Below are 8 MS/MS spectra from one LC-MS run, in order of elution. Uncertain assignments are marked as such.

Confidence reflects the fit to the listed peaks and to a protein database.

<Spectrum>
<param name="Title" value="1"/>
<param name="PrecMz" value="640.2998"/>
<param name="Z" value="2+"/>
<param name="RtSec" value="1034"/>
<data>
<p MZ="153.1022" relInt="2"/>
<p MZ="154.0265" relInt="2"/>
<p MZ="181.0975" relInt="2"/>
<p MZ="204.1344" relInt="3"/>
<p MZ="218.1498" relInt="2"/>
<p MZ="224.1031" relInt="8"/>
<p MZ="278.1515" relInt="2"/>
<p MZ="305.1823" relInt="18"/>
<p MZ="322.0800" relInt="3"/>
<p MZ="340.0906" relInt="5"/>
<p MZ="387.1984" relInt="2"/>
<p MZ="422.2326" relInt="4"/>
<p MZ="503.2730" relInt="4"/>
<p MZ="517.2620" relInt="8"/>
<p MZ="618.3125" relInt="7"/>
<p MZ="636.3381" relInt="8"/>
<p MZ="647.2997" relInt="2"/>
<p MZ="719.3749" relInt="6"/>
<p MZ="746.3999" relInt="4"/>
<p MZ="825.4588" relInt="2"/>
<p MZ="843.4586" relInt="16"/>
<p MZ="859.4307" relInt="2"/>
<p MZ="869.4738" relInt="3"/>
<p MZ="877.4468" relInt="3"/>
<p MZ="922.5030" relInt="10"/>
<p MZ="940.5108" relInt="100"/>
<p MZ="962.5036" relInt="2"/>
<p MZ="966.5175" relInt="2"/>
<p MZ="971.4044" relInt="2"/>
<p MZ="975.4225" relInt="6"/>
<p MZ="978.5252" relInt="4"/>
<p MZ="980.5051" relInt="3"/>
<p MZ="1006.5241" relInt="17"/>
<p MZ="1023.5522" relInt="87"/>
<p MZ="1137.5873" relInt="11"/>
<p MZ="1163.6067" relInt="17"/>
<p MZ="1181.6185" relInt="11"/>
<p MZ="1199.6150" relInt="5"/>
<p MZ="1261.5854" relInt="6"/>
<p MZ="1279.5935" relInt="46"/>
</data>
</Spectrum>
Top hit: GTT[Phospho]PPKTPDTGK
Reliability: likely
Also possible: GT[Phospho]TPPKTPDTGK [unlikely]
These differ only in where the modification sits.
Precursor neutral mass: 1278.585 Da
Annotated peaks (top candidate): y2 +GK 204.1344; y3 +T 305.1823; y5 +PD 517.2620; y6 +T 618.3125; y7 +K 746.3999; y8 +P 843.4586; y8^2 422.2326; y9 +P 940.5108; b3 +GTT[Phospho] 340.0906; b9 975.4225; y9-18 922.5030; y10-98 1023.5522; b3-18 322.0800; b9-98 877.4468; p 1279.5935; PPKTPD internal 636.3381

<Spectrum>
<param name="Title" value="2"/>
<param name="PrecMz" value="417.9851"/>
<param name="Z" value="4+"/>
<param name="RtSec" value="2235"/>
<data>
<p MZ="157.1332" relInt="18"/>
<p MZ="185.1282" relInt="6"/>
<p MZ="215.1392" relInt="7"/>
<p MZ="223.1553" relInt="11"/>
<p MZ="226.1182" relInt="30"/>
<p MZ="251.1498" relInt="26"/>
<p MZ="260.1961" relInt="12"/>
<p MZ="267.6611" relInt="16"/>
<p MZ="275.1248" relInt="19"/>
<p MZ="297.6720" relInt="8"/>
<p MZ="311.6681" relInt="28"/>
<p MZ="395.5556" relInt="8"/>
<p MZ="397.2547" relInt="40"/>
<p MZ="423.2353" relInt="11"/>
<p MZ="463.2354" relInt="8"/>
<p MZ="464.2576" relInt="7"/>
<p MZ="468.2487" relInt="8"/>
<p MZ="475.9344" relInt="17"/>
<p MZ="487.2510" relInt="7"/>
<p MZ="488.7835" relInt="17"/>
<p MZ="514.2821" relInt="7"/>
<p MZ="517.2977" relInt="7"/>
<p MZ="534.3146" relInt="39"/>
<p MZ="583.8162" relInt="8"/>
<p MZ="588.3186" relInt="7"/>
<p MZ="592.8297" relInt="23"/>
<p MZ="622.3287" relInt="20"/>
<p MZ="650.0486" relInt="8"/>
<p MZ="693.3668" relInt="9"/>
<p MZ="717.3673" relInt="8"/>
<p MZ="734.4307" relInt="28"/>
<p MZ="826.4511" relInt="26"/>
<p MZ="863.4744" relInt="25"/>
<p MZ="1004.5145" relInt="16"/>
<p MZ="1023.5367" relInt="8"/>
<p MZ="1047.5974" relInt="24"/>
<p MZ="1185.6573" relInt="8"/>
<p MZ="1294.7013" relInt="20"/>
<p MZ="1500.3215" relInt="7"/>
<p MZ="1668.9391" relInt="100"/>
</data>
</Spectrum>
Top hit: DKIQHALESIHHLK
Reliability: confident
Modifications: none
Error: +0.3 ppm
Precursor neutral mass: 1667.911 Da
Annotated peaks: y2 +LK 260.1961; y3 +H 397.2547; y4 +H 534.3146; y4^2 267.6611; y6 +SI 734.4307; y7 +E 863.4744; y8^2 +L 488.7835; y9 +A 1047.5974; y10^2 +H 592.8297; y10^3 395.5556; y12^3 +IQ 475.9344; b5 622.3287; b5^2 311.6681; b6 +A 693.3668; b8^2 +LE 468.2487; y7-18^2 423.2353; y11-18 1294.7013; b2-18 226.1182; b9-18 1004.5145; AL-28 internal 157.1332; AL internal 185.1282; IH-28 internal 223.1553; IH internal 251.1498; HH internal 275.1248

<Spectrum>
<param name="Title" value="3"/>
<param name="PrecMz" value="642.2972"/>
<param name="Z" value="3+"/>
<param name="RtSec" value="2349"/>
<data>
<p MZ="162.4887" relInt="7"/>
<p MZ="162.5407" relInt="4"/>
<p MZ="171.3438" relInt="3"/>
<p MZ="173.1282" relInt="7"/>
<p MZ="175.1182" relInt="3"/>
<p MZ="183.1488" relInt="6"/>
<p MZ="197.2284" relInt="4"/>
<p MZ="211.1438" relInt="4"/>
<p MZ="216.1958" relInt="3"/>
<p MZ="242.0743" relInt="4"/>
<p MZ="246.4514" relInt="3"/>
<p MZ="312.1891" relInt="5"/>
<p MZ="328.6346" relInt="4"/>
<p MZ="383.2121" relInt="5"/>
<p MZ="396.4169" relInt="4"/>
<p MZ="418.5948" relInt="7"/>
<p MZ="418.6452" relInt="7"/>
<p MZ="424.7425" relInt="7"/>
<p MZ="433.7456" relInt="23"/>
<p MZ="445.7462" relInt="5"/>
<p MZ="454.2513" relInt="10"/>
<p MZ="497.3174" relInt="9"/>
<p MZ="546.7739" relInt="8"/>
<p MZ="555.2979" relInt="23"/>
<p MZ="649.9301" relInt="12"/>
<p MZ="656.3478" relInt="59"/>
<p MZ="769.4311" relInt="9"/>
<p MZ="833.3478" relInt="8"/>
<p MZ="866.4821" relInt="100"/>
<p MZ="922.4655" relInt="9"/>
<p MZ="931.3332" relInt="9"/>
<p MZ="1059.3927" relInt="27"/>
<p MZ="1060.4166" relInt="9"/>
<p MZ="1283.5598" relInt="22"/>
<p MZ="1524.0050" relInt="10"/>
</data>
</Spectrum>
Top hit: KSSMC[Carbamidomethyl]S[Phospho]VAQPLTTAAHR
Reliability: possible
Also possible: KS[Phospho]SMC[Carbamidomethyl]SVAQPLTTAAHR [unlikely]; KSS[Phospho]MC[Carbamidomethyl]SVAQPLTTAAHR [unlikely]
These differ only in where the modification sits.
Precursor neutral mass: 1923.870 Da
Annotated peaks (top candidate): y1 +R 175.1182; y3 +AH 383.2121; y4 +A 454.2513; y5 +T 555.2979; y6 +T 656.3478; y7 +L 769.4311; y8 +P 866.4821; y8^2 433.7456; b8 931.3332; b9 +Q 1059.3927; y8-18^2 424.7425; PL-28 internal 183.1488; PL internal 211.1438; PLT internal 312.1891

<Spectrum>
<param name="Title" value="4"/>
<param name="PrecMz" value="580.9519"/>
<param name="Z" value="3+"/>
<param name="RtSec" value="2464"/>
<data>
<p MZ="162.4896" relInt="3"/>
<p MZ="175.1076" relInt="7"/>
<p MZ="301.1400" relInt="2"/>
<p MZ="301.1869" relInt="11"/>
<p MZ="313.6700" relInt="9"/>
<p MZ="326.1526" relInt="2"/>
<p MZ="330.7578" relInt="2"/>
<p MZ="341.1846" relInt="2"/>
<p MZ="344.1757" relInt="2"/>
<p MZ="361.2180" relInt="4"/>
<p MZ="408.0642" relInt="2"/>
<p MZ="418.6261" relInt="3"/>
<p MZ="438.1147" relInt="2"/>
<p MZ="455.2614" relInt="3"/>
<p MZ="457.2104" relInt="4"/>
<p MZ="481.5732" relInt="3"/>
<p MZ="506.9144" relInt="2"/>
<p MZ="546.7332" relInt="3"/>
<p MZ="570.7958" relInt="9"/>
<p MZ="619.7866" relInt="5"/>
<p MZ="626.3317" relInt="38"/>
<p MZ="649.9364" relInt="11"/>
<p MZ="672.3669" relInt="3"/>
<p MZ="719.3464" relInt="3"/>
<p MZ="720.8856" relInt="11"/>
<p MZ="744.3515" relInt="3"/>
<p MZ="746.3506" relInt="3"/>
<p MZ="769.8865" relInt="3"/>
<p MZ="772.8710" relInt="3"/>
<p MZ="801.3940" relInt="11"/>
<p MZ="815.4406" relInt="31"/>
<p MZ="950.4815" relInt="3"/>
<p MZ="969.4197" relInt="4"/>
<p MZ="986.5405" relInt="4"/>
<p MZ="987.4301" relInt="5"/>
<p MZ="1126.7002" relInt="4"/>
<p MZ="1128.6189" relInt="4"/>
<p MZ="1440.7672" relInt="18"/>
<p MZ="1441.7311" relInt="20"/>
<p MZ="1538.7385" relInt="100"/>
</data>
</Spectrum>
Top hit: TTPPTQKPPS[Phospho]PPMPGK
Reliability: probable
Modifications: phosphorylation on S10
Error: +1.2 ppm
Precursor neutral mass: 1739.834 Da
Annotated peaks: y3 +PGK 301.1869; y6 +PPM 626.3317; y6^2 313.6700; y9 +PPS[Phospho] 987.4301; y14 1538.7385; y9-18 969.4197; y13-98^2 672.3669; y14-98 1440.7672; y14-98^2 720.8856; a2 175.1076; PPM internal 326.1526; PTQK internal 455.2614

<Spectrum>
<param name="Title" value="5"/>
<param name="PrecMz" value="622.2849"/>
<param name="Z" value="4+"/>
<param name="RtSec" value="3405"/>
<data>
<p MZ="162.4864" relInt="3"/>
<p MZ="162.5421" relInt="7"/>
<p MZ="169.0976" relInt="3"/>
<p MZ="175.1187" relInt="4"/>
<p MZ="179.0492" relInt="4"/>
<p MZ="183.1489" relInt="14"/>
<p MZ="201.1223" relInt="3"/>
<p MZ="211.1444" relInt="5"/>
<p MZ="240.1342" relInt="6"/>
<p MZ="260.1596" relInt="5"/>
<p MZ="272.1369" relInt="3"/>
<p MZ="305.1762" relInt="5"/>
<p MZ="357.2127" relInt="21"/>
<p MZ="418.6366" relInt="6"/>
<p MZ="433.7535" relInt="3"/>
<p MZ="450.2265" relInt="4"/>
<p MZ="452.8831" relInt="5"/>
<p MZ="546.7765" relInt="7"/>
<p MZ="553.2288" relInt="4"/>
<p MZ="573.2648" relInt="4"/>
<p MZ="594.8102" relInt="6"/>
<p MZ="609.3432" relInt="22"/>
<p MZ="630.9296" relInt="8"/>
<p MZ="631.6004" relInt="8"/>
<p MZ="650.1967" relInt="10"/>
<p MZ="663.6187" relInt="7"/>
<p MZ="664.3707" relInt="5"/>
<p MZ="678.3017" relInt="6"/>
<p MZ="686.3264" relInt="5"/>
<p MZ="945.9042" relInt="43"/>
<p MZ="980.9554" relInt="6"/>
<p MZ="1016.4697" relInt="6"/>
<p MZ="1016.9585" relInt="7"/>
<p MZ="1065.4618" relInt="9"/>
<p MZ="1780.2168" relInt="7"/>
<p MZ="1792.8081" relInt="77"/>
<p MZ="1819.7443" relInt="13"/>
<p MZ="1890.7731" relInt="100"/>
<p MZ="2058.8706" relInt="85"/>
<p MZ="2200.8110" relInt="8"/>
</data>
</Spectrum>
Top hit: RDS[Phospho]KWQNVHFHC[Carbamidomethyl]SGAPAAPLQ
Reliability: possible
Also possible: RDSKWQNVHFHC[Carbamidomethyl]S[Phospho]GAPAAPLQ [unlikely]
These differ only in where the modification sits.
Precursor neutral mass: 2485.110 Da
Annotated peaks (top candidate): y2 +LQ 260.1596; y3 +P 357.2127; b2 +RD 272.1369; b14 1819.7443; b15 +A 1890.7731; b15^2 945.9042; b15^3 630.9296; b17 +PA 2058.8706; b18^2 +A 1065.4618; b15-98 1792.8081; b17-98^2 980.9554; b18-98^2 1016.4697; AP internal 169.0976; PL-28 internal 183.1489; PL internal 211.1444; APA internal 240.1342

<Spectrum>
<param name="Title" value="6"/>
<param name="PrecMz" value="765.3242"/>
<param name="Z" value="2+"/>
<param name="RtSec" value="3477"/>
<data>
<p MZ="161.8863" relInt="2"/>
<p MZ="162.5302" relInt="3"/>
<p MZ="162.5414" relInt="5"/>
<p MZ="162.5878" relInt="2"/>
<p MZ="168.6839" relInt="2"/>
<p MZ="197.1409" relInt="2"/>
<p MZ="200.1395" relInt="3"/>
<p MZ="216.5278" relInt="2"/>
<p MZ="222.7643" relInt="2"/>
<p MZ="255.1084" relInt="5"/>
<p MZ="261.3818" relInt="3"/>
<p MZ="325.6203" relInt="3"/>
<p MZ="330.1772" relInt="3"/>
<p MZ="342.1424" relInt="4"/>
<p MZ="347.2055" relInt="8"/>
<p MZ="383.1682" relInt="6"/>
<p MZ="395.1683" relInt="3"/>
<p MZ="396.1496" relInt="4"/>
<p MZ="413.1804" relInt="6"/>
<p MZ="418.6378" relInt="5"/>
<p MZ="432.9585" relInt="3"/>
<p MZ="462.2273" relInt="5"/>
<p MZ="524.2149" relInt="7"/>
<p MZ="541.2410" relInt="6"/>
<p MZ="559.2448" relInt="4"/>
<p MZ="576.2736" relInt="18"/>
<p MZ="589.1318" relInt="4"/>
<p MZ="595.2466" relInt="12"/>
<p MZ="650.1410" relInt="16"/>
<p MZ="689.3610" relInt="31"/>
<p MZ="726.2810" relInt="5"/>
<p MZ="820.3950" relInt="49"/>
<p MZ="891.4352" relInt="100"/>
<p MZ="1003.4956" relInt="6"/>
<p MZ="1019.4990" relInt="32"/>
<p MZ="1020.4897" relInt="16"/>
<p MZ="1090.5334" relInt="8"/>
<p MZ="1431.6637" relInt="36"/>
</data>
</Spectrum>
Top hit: TGS[Phospho]NAQAMLNDTAR
Reliability: possible
Also possible: T[Phospho]GSNAQAMLNDTAR [possible]
These differ only in where the modification sits.
Precursor neutral mass: 1528.634 Da
Annotated peaks (top candidate): y3 +TAR 347.2055; y4 +D 462.2273; y5 +N 576.2736; y6 +L 689.3610; y7 +M 820.3950; y8 +A 891.4352; y9 +Q 1019.4990; y10 +A 1090.5334; y3-17 330.1772; y5-17 559.2448; b4-98 342.1424; b5-98 413.1804; b6-98 541.2410

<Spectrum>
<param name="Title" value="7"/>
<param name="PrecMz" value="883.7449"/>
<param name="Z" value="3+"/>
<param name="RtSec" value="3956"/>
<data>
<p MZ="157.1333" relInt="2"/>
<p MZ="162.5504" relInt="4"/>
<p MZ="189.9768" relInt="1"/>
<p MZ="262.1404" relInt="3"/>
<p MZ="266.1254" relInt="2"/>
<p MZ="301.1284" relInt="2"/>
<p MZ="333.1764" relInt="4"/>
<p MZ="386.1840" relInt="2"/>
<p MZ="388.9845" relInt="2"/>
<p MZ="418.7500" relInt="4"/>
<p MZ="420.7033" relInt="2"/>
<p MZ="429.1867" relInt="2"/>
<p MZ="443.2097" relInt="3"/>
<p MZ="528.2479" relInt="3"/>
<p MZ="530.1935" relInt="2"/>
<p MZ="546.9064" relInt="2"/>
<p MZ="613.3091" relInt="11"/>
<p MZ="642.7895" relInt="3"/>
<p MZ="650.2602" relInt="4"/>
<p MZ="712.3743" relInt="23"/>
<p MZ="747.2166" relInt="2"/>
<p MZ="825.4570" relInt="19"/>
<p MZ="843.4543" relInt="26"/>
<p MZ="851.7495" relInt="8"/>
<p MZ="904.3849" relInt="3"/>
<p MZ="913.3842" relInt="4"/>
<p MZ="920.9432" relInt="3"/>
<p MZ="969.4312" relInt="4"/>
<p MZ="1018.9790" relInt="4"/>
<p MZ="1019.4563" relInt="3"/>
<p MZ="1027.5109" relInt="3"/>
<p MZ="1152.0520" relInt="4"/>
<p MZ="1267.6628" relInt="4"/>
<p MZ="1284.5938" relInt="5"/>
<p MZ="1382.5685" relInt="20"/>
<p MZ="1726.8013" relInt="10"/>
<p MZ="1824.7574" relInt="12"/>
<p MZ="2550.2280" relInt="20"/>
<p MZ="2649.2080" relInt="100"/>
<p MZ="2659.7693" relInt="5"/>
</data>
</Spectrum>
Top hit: ALYHQVIGPC[Carbamidomethyl]KPC[Carbamidomethyl]S[Phospho]DPNLSVADK
Reliability: probable
Modifications: carbamidomethylation on C10, carbamidomethylation on C13 and phosphorylation on S14
Error: +0.0 ppm
Precursor neutral mass: 2648.213 Da
Annotated peaks: y2 +DK 262.1404; y3 +A 333.1764; y8 843.4543; y12 1382.5685; y16 1824.7574; y17^2 +I 969.4312; y18^2 +V 1018.9790; b5 613.3091; b6 +V 712.3743; b7 +I 825.4570; b11 1267.6628; y10-98 1027.5109; y12-98 1284.5938; y12-98^2 642.7895; y16-98 1726.8013; y16-17^2 904.3849; a2 157.1333; p 2649.2080; HQ internal 266.1254; YH internal 301.1284; PC[Carbamidomethyl]K internal 386.1840; YHQ internal 429.1867; GPC[Carbamidomethyl]K internal 443.2097

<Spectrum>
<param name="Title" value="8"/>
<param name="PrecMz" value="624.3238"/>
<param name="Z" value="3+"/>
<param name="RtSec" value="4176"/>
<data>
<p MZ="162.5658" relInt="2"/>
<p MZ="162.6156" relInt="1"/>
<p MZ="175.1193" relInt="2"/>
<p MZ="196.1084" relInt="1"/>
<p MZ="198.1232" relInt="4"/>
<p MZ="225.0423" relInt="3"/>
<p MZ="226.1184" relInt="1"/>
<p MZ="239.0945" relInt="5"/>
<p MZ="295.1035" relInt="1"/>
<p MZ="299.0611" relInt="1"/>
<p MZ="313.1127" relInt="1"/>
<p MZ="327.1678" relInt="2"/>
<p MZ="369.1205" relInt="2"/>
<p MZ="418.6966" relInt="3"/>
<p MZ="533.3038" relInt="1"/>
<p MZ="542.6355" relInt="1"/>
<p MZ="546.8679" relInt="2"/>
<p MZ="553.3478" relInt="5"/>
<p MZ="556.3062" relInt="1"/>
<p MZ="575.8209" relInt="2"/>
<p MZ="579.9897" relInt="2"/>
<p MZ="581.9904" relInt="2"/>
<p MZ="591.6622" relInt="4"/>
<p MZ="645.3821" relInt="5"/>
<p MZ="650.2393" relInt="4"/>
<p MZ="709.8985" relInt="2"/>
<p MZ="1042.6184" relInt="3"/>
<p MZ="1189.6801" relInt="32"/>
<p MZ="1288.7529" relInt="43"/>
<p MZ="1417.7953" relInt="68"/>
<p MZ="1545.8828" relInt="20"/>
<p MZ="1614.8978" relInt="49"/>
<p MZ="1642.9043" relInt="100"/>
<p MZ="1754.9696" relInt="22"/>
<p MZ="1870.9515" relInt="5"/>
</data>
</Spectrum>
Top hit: AS[Phospho]SKEVFYVARPPLAR
Reliability: possible
Also possible: ASS[Phospho]KEVFYVARPPLAR [unlikely]
These differ only in where the modification sits.
Precursor neutral mass: 1869.950 Da
Annotated peaks (top candidate): y1 +R 175.1193; y5 553.3478; y9 1042.6184; y10 +F 1189.6801; y11 +V 1288.7529; y12 +E 1417.7953; y13 +K 1545.8828; y14-18 1614.8978; p-98^3 591.6622; p 1870.9515

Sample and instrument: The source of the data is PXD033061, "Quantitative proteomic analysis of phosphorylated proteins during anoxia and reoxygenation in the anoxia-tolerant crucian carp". The sample comes from Carassius carassius. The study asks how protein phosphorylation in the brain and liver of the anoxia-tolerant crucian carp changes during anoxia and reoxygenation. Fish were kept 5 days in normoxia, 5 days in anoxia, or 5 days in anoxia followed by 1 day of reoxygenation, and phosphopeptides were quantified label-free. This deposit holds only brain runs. Proteolysis: trypsin. For these measurements the instrument was Q Exactive.